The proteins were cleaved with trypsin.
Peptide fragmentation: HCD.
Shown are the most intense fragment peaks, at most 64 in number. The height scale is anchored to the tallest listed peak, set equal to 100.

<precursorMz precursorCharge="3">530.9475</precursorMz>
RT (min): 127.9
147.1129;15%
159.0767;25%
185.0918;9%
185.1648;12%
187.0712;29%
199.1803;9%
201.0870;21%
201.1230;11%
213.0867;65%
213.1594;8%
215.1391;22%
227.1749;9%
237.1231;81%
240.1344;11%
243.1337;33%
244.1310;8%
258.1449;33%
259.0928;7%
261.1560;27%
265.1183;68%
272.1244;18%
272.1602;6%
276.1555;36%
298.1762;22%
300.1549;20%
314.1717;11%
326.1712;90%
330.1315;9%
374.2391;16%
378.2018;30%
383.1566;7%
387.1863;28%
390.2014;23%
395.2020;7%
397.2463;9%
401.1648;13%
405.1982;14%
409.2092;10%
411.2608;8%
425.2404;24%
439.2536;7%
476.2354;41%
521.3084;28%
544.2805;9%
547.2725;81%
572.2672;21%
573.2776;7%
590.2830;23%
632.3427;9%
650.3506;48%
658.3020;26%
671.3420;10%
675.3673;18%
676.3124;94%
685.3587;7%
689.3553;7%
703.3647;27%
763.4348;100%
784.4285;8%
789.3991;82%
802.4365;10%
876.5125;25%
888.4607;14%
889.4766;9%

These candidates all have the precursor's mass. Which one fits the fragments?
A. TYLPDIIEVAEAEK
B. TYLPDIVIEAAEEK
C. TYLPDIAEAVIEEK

Best fit: B
Matched fragment ions of the b and y series: 9 for A, 14 for B and 8 for C.

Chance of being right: 99%
Fragment annotation: {"y1+": 147.1129, "int. PD-CO": 185.0918, "int. IV-CO": 185.1648, "int. EA": 201.0870, "int. PD": 213.0867, "int. IV": 213.1594, "int. IE-CO": 215.1391, "a2+": 237.1231, "int. IE": 243.1337, "y2-H2O+": 258.1449, "int. EE": 259.0928, "b2+": 265.1183, "int. EAA": 272.1244, "y2+": 276.1555, "int. IEA": 314.1717, "int. LPD": 326.1712, "int. AEE": 330.1315, "b3+": 378.2018, "y3-H2O+": 387.1863, "y7++": 395.2020, "int. EAAE": 401.1648, "y3+": 405.1982, "int. PDIV": 425.2404, "int. LPDI": 439.2536, "y4+": 476.2354, "y5+": 547.2725, "b5-H2O+": 572.2672, "b5+": 590.2830, "y6-H2O+": 658.3020, "a6+": 675.3673, "y6+": 676.3124, "b6-H2O+": 685.3587, "b6+": 703.3647, "b7-H2O+": 784.4285, "y7+": 789.3991, "b7+": 802.4365, "y8+": 888.4607}
Likely co-fragmented peptide: DAILEFLNK [z=2] - b2+ 187.0712, y2+ 261.1560, b3+ 300.1549, y3+ 374.2391, y4+ 521.3084, y5+ 650.3506, b6+ 689.3553, y6+ 763.4348